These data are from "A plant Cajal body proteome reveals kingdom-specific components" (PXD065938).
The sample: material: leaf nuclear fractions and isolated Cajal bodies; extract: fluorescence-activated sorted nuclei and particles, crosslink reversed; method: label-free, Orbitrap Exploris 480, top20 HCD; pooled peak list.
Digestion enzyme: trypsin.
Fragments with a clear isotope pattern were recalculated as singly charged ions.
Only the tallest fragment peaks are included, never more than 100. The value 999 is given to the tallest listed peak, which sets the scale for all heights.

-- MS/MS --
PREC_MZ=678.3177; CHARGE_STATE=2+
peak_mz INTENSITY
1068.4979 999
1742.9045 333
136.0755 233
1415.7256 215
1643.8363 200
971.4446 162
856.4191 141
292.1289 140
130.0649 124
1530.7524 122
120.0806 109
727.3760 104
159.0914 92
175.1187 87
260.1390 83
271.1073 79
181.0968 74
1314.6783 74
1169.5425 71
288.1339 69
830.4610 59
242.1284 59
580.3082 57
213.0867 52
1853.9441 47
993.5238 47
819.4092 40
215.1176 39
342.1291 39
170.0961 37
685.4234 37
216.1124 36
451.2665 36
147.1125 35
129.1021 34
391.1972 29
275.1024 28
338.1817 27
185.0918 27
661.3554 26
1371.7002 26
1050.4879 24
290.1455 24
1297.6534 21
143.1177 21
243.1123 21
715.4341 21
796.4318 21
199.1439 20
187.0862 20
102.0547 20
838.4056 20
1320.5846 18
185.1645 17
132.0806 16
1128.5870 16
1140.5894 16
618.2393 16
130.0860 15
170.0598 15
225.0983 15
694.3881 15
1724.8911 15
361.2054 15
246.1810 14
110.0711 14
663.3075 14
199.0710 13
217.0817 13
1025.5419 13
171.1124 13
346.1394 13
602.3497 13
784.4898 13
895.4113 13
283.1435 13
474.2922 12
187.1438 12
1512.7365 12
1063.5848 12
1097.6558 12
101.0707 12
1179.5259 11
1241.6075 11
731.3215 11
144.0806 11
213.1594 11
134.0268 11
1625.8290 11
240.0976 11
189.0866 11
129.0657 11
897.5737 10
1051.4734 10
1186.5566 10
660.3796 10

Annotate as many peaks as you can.
175.1187 -> y1 +R | 338.1817 -> y2 +Y | 451.2665 -> y3 +I | 580.3082 -> y4 +E | 727.3760 -> y5 +F | 856.4191 -> y6 +E | 971.4446 -> y7 +D | 1068.4979 -> y8 +P | 1169.5425 -> y9 +T | 288.1339 -> b2 +WT | 838.4056 -> y6-H2O | 1050.4879 -> y8-H2O | 1051.4734 -> y8-NH3 | 260.1390 -> a2 | 185.0918 -> internal PD-CO | 213.0867 -> internal PD | 342.1291 -> internal PDE | 618.2393 -> internal PDEFE | 731.3215 -> internal PDEFEI | 102.0547 -> imm(E) | 120.0806 -> imm(F) | 136.0755 -> imm(Y) | 159.0914 -> imm(W)

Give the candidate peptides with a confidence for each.
WTPDEFEIYR (0.99)

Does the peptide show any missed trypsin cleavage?
There are none.

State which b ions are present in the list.
b2.